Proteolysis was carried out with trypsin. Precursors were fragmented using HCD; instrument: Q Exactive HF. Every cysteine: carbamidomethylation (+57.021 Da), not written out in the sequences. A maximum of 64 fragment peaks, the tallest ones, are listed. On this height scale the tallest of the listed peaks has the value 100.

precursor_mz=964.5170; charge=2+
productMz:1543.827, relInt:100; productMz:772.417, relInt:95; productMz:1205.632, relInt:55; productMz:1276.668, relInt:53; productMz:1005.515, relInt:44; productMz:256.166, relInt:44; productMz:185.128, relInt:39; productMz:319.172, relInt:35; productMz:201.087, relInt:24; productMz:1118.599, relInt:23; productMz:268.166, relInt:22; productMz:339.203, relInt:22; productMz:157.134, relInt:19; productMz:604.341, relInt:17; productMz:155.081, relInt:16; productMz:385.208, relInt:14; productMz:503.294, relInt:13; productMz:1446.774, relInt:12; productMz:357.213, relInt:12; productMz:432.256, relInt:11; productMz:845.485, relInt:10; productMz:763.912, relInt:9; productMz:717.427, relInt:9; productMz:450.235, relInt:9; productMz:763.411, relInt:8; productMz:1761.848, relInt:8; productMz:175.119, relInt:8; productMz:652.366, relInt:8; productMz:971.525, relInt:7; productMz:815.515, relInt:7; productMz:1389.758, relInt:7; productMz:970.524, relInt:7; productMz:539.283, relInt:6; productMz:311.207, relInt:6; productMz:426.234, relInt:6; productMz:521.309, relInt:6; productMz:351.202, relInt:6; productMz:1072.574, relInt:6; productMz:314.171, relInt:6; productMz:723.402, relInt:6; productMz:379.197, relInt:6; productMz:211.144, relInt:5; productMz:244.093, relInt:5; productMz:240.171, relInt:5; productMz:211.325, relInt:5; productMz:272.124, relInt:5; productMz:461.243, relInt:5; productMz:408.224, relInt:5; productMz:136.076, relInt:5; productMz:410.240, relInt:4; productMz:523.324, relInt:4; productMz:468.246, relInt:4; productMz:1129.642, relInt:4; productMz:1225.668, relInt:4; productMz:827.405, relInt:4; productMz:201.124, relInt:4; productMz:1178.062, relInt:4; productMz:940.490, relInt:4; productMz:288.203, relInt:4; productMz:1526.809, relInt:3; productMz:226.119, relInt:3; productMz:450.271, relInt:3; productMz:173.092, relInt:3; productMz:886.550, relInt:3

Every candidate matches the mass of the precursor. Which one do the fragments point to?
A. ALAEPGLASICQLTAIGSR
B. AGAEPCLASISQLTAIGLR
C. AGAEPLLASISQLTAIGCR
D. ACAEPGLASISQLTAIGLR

Answer: A
Matched fragment ions of the b and y series: 21 for A, 2 for B, 9 for C and 2 for D.

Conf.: very high, 99%
Fragment assignments:
m/z 175.119: y1
m/z 319.172: y3
m/z 432.256: y4
m/z 503.294: y5
m/z 604.341: y6
m/z 717.427: y7
m/z 845.485: y8
m/z 1005.515: y9
m/z 1118.599: y10
m/z 1205.632: y11
m/z 1276.668: y12
m/z 1389.758: y13
m/z 1446.774: y14
m/z 1543.827: y15
m/z 772.417: y15++
m/z 185.128: b2
m/z 256.166: b3
m/z 385.208: b4
m/z 539.283: b6
m/z 652.366: b7
m/z 723.402: b8
m/z 1526.809: y15-NH3
m/z 763.411: y15-H2O++
m/z 157.134: a2
m/z 357.213: a4
m/z 155.081: int(PG)
m/z 173.092: int(TA)
m/z 201.087: int(AE)
m/z 201.124: int(SI)
m/z 268.166: int(PGL)
m/z 314.171: int(LAE)
m/z 339.203: int(PGLA)
m/z 426.234: int(PGLAS)
m/z 763.912: y15-H2O++ 13C